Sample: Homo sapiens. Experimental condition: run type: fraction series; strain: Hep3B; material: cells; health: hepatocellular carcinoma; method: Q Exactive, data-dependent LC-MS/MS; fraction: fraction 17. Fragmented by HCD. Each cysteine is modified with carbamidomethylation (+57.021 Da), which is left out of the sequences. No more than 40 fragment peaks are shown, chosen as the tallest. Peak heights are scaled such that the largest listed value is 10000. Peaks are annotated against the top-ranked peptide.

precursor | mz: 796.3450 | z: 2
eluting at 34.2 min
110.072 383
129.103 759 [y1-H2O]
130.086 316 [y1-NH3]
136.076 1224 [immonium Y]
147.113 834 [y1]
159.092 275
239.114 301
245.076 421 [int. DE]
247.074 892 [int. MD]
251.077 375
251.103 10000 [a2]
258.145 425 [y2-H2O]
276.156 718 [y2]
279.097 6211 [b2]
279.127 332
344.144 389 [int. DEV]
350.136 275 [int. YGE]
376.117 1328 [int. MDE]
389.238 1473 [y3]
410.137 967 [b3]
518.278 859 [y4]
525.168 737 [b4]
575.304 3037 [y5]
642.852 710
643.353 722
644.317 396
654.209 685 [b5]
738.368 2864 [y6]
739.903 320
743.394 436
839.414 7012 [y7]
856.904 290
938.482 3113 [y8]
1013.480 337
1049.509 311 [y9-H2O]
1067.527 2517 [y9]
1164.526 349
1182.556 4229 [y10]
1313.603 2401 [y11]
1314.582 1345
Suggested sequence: DYMDEVTYGELEK
Confidence: confident, 99%
Modified residues: none
Formula: C69H102N14O27S
Monoisotopic mass: 1590.6760 Da
Backbone bonds with an ion: 11 of 12
Source protein: Heterogeneous nuclear ribonucleoprotein U-like protein 2 (HNRNPUL2, Q1KMD3)
Position in protein: 603-615
Taxon: Homo sapiens
Neutral mass: 1590.675 Da
Residues the ladder does not order: D1-Y2